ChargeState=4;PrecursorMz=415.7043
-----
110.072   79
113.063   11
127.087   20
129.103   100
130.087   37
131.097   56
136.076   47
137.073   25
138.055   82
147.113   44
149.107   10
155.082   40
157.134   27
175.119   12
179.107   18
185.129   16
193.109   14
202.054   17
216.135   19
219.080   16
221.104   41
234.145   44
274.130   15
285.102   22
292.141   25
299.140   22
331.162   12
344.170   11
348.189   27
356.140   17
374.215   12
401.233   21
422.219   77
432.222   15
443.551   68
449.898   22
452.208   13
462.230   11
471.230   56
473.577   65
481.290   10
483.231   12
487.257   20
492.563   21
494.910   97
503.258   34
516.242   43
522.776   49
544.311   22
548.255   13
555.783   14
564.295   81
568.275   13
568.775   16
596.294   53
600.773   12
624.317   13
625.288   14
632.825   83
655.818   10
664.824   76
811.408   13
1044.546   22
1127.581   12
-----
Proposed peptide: IAM[+15.9949]HM[+15.9949]AGDRTPVNSK
Confidence: 99%
Molecular formula: C67H114N22O23S2
Precursor mass error: +0.7 ppm
Intensity explained: 49%
Bonds covered: 11 of 14
Observed mass: 1658.788 Da
Peak identities:
- 147.113: y1
- 234.145: y2
- 348.189: y3
- 544.311: y5
- 401.233: y7++
- 487.257: y9++
- 1044.546: y10
- 522.776: y10++
- 596.294: y11++
- 664.824: y12++
- 443.551: y12+++
- 492.563: y13+++
- 516.242: y14+++
- 185.129: b2
- 129.103: y1-H2O
- 130.087: y1-NH3
- 216.135: y2-H2O
- 331.162: y3-NH3
- 1127.581: y11-CH4SO
- 564.295: y11-CH4SO++
- 632.825: y12-CH4SO++
- 655.818: y12-H2O++
- 157.134: a2
- 356.140: int AM[+15.9949]H
- 110.072: immonium H

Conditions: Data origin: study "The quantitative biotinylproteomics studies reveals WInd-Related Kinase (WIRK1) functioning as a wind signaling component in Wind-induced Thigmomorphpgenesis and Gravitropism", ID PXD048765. Organism: Arabidopsis thaliana. Aerial tissue urea extraction, streptavidin enrichment of biotinylproteins, SDS-PAGE in-gel trypsin digestion, streptavidin enrichment of biotinylpeptides, C18 nanoLC, Orbitrap Fusion Lumos, HCD, data-dependent acquisition. Conditions of this sample: material: aerial parts; treatment: wind 4 m/s for 5 min; genotype: MKK1-TurboID transgenic. Tandem mass spectra were obtained on Orbitrap Fusion Lumos.